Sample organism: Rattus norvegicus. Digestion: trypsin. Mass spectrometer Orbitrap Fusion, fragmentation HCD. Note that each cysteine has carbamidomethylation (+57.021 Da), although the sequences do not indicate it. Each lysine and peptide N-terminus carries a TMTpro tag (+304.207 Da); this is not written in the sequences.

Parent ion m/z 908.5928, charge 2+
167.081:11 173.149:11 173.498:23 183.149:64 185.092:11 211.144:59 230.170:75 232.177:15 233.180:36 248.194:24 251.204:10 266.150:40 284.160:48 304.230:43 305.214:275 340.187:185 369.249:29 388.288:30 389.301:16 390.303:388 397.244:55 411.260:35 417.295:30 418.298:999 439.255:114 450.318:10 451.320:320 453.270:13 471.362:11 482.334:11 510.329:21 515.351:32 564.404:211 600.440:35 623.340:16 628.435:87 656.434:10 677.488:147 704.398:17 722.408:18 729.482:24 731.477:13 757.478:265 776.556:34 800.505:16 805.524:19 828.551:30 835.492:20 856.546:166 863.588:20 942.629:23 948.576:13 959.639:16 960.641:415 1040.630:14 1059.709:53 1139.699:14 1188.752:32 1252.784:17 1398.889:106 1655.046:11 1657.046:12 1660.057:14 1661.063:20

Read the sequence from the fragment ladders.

Precursor m/z 908.5928 at 2+ works out to 1815.171 Da neutral mass.

The y ions, taken from the C-terminus, build up from water plus a proton (19.018):
y1 451.320: +432.302 = K(+304.21)
y2 564.404: +113.084 = L/I
y3 677.488: +113.084 = L/I
y4 776.556: +99.068 = V
y5 863.588: +87.032 = S
y6 960.641: +97.053 = P
y7 1059.709: +99.068 = V
y8 1188.752: +129.043 = E
y10 1398.889: +210.137 = tentatively L/I + P, order unknown
From the last y ion up to MH+: 417.29 = L/I with the terminal +304.21

Start at 1.007 (a proton) and follow the b series from the N-terminus:
b1 418.298: +417.291 = L/I with the terminal +304.21
b2 515.351: +97.053 = P
b3 628.435: +113.084 = L/I
b4 757.478: +129.043 = E
b5 856.546: +99.068 = V
b7 1040.630: +184.084 = tentatively P + S, order unknown
b8 1139.699: +99.069 = V
b9 1252.784: +113.085 = L/I
The gap from the last b ion to the whole peptide (MH+, less water) is 545.38, which corresponds to tentatively K(+304.21) + L/I, order unknown

Peptide match LPIEVPSVILK; calc. mass 1815.173 Da. The ladders do not distinguish L from I.

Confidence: 99%
Marked peaks: 451.32 = y1 +K; 564.40 = y2 +L; 677.49 = y3 +I; 776.56 = y4 +V; 863.59 = y5 +S; 960.64 = y6 +P; 1059.71 = y7 +V; 1188.75 = y8 +E; 1398.89 = y10 +PI; 418.30 = b1 +L; 515.35 = b2 +P; 628.44 = b3 +I; 757.48 = b4 +E; 856.55 = b5 +V; 1040.63 = b7 +PS; 1139.70 = b8 +V; 1252.78 = b9 +I; 942.63 = y6-H2O; 390.30 = a1; 600.44 = a3; 729.48 = a4; 828.55 = a5; 167.08 = internal PS-H2O; 183.15 = internal PI-CO; 185.09 = internal PS; 211.14 = internal PI; 266.15 = internal VPS-H2O; 284.16 = internal VPS; 340.19 = internal PIE; 397.24 = internal PSVI; 439.26 = internal PIEV; 510.33 = internal PSVIL; 623.34 = internal PIEVPS; 305.21 = intact tag